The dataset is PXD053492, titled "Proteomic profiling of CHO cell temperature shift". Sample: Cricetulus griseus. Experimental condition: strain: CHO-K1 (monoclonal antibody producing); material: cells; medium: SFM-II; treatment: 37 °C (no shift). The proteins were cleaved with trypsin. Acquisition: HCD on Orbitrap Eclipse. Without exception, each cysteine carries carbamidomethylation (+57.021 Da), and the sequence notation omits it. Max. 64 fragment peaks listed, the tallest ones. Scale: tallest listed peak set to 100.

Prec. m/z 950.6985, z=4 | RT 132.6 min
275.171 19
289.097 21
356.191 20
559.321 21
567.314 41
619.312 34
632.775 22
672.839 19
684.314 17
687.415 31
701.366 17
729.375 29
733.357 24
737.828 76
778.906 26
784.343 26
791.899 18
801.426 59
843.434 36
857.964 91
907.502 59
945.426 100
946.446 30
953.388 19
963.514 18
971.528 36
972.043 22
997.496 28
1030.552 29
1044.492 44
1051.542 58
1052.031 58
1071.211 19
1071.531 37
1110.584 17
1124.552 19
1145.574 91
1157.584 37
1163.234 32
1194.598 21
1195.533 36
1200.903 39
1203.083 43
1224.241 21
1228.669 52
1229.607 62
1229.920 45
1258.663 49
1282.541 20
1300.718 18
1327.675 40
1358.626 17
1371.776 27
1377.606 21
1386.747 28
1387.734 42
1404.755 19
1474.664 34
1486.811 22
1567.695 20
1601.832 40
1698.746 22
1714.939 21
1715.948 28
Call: ISNDCPEHLESIDGMCQVLTELIDDEVKNGIQK, 90%
Formula: C158H259N43O59S3
Calculated monoisotopic mass: 3798.7750 Da
Intensity explained: 39%
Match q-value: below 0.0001
Precursor neutral mass: 3798.765 Da
Order taken from the database: I1-H8, L9-S11, D13-G14, T20-L22, D25-V27, N29-I31, Q32-K33
Peak labels: 275.17 y2 | 559.32 y5 | 632.78 b11-H2O++ | 687.42 y6 | 701.37 y18+++ | 784.34 b14++ | 801.43 y14++ | 857.96 y15++ | 907.50 y16++ | 946.45 parent-NH3++++ | 953.39 b8 | 971.53 y17++ | 1030.55 y9 | 1051.54 y18++ | 1145.57 y10 | 1203.08 y21++ | 1258.66 y11 | 1282.54 b11 | 1377.61 b12-H2O | 1567.70 b14 | 1601.83 y14 | 1714.94 y15 | 1715.95 y15 13C
Another precursor seems to contribute: NIQVDEANLLTWQGLIVPDNPPYDK (3+, m/z 951.48): 356.19 b3 | 619.31 y5 | 733.36 y6 | 945.43 y8 | 997.50 b9 | 1110.58 b10 | 1157.58 y10